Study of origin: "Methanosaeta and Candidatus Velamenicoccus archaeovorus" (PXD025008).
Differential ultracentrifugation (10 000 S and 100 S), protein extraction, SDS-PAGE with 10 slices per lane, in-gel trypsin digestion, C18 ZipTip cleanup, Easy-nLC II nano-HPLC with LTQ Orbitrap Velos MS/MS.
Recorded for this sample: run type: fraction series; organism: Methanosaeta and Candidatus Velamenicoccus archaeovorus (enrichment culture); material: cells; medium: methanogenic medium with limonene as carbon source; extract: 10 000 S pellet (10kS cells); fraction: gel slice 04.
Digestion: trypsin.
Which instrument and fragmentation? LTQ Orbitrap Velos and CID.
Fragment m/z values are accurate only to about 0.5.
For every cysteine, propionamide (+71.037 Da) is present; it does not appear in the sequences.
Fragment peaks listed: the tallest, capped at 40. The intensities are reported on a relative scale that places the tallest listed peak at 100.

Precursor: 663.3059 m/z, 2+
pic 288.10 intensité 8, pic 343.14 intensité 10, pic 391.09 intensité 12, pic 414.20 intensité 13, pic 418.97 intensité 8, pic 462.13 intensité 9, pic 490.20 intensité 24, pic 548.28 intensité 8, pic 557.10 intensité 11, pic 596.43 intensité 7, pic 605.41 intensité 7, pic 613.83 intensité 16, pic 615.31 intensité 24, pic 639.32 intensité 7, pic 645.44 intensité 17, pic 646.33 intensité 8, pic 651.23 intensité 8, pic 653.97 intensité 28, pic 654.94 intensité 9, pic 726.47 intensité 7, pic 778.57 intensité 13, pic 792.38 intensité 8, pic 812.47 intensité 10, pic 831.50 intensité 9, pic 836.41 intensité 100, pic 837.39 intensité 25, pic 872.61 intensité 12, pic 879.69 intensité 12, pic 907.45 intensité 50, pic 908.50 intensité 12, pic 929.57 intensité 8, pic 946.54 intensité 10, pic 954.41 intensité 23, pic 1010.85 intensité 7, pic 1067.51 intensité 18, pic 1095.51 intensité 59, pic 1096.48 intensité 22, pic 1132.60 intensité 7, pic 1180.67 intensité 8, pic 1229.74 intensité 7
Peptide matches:
#1 VMGMAPYGDAWK (confidence 90%)
Chemical formula: C60H88N14O16S2; Precursor error: +2.1 ppm; Bond coverage: 5 of 11; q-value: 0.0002; Residues the ladder does not order: P6-K12
Ion assignments: 836.41 y7+, 907.45 y8+, 1095.51 y10+, 548.28 y10++, 613.83 y11++, 288.10 b3+, 490.20 b5+, 391.09 a4+, 462.13 a5+, 418.97 y7++ or b4+, 837.39 y7+ isotope, 908.50 y8+ isotope, 1096.48 y10+ isotope